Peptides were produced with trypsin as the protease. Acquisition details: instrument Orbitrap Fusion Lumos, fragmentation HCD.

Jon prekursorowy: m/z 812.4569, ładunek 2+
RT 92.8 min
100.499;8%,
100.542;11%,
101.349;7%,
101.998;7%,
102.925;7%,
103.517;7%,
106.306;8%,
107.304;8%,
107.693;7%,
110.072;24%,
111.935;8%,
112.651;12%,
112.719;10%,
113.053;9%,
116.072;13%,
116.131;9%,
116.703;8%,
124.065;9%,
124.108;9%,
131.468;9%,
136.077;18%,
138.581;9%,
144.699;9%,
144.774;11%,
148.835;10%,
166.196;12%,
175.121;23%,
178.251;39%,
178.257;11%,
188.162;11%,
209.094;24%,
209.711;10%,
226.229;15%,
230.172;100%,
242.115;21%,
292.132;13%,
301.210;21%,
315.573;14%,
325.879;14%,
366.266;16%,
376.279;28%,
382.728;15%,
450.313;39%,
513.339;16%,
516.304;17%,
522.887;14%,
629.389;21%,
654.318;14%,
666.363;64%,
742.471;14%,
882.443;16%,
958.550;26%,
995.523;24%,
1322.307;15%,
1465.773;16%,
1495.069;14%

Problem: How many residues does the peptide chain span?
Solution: It has 13 residues.

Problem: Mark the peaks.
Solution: 175.121 -> y1 +R; 666.363 -> y6; 882.443 -> y8 +TD; 995.523 -> y9 +L; 301.210 -> b1 +[+229.1629]-A; 516.304 -> b3 +NT; 629.389 -> b4 +I; 742.471 -> b5 +L; 958.550 -> b7 +TD; 292.132 -> AYG internal; 136.077 -> Imm-Y; 230.172 -> whole tag

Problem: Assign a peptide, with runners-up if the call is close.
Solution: [+229.1629]-ANTILTDAYGLSR, 99%

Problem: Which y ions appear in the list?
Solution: y1, y6, y8 and y9.

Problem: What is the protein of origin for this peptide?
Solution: endopeptidase La (Dhaf_4930, B8G0I8), residues 433 to 445.

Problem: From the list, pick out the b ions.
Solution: b1, b3, b4, b5 and b7.